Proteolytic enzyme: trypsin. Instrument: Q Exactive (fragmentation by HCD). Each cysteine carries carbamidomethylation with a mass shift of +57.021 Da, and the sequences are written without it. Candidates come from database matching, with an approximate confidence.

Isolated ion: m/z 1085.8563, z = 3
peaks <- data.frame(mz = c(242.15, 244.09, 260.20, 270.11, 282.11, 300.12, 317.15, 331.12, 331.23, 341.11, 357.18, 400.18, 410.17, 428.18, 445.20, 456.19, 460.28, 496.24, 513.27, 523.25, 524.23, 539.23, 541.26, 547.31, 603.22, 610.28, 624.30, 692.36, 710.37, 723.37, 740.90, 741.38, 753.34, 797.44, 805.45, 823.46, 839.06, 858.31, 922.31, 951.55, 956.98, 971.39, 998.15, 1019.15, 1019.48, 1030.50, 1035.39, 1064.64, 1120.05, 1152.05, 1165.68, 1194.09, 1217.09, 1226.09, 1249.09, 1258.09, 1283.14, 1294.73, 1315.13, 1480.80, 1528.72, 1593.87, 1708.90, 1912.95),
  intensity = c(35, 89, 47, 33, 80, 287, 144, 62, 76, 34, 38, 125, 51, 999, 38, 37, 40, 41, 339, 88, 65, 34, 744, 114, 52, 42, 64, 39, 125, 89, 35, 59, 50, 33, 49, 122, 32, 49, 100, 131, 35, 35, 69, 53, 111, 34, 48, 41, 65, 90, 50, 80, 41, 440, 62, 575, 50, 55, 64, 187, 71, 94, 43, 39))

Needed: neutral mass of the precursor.
The value is 3254.547 Da, the product of (m/z − 1.00728) and 3.

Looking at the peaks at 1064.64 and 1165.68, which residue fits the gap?
The interval measures 101.04 and matches threonine (T), residue mass 101.05.

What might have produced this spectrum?
TVPSDQIPDGWM(ox)GM(ox)DIGEETIKLYSEAIK (0.98)

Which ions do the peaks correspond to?
428.18 internal PSDQ, 541.26 internal PSDQI, 1258.09 y22^2+, 1226.09 y22-64^2+, 300.12 internal PSD, 1480.80 y13, 951.55 y8, 710.37 y6, 823.46 y7, 547.31 y5, 1019.48 y27^3+ M+1, 1593.87 y14, 1152.05 y20^2+, 723.37 b7-18, 282.11 internal PSD-18, 331.23 y3, 1120.05 y20-64^2+, 1249.09 y22-18^2+, 331.12 internal SDQ, 741.38 b7, 1294.73 y11, 1019.15 y27^3+, 603.22 internal PDGWM(ox), 1165.68 y10, 805.45 y7-18, 260.20 y2, 1708.90 y15, 610.28 b6-18, 1064.64 y9, 460.28 y4, 692.36 y6-18, 1912.95 y17, 357.18 internal DQI, 456.19 internal PDGW, 956.98 y17^2+, 740.90 y13^2+, 1030.50 y18^2+, 797.44 y14^2+, 270.11 internal PDG